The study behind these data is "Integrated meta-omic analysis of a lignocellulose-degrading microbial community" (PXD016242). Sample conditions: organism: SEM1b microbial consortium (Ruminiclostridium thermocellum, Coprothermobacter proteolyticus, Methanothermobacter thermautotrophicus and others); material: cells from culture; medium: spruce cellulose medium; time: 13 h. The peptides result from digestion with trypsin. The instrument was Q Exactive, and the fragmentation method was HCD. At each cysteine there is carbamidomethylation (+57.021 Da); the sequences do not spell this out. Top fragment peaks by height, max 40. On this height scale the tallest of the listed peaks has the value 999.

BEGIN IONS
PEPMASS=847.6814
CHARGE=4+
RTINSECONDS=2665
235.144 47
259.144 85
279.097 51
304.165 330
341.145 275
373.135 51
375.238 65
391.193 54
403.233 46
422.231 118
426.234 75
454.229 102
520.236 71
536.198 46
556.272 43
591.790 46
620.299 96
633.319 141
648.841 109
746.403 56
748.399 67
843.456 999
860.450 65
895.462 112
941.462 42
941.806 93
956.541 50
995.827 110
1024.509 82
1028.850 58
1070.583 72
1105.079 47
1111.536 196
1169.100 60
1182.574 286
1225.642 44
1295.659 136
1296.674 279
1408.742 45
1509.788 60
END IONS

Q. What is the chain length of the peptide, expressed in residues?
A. Residue count: 29.

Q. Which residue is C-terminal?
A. It is arginine (R).

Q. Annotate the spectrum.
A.
* 620.299 = y5
* 748.399 = y6
* 895.462 = y7
* 1024.509 = y8
* 1111.536 = y9
* 556.272 = y9^2
* 1182.574 = y10
* 591.790 = y10^2
* 1295.659 = y11
* 1408.742 = y12
* 1509.788 = y13
* 1169.100 = y20^2
* 1225.642 = y21^2
* 995.827 = y25^3
* 1028.850 = y26^3
* 304.165 = b3
* 403.233 = b4
* 860.450 = y15-18^2
* 375.238 = a4
* 279.097 = internal YD
* 373.135 = internal DEQ
* 536.198 = internal YDEQ

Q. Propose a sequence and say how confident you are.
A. FGVVYDEQLEDNKIEVTLIASEFKNETTR
Probability correct: 99%

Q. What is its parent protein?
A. Cell division protein FtsZ (ftsZ, B5Y8D3, Coprothermobacter proteolyticus), residues 298 to 326.

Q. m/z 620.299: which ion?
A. That's y5 at m/z 620.299, in other words the last 5 residues (NETTR), charge 1+.

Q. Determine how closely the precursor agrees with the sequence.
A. Expected m/z 847.6793; deviation +2.5 ppm.